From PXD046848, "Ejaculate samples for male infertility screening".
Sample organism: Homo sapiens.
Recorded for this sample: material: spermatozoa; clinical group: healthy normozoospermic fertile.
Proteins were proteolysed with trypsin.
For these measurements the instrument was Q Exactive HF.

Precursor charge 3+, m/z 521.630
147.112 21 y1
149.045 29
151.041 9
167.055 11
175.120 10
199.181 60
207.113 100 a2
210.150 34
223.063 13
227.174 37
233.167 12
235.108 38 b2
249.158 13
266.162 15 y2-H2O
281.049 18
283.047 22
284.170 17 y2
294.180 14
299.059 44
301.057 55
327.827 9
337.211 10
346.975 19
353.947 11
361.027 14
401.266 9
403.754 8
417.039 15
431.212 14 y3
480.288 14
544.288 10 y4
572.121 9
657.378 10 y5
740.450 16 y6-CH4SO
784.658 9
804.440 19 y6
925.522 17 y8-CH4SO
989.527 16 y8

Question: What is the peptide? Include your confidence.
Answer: AYILLGQFLLM[Oxidation]HK 0.99

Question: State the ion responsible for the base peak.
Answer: That's a2 at m/z 207.113, in other words the first 2 residues (AY), charge 1+, minus CO.

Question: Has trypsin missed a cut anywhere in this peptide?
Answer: Zero.

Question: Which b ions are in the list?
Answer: b2.

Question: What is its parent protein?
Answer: Barrier-to-autointegration factor-like protein (BANF2, Q9H503), residues 43 to 55.